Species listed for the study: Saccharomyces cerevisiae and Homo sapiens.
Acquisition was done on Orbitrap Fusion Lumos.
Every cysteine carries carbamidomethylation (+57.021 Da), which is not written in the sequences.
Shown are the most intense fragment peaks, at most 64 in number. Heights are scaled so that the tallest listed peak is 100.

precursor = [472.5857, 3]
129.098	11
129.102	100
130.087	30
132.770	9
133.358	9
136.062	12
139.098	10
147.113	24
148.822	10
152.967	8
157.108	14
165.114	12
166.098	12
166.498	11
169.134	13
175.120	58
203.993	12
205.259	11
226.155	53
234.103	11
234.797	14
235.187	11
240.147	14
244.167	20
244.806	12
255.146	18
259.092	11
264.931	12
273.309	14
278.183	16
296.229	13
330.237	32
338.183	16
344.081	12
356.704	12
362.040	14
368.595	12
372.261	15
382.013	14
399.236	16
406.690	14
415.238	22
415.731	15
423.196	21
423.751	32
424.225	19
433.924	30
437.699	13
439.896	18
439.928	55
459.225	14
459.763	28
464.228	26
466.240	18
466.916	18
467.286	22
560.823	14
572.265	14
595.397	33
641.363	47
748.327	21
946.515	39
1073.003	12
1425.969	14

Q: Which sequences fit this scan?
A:
1. RLEIEHS(+79.97)VPKK (98%)

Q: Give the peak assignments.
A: 129.102 [y_1-H2O]; 130.087 [y_1-NH3]; 147.113 [y_1]; 372.261 [y_3]; 399.236 [b_3]; 424.225 [b_7-H3PO4++]; 439.928 [parent-H3PO4+++]; 466.916 [parent-NH3+++]; 641.363 [b_5]; 946.515 [b_8-H3PO4]

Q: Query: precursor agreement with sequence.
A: The expected m/z is 472.5851, making the error +1.3 ppm.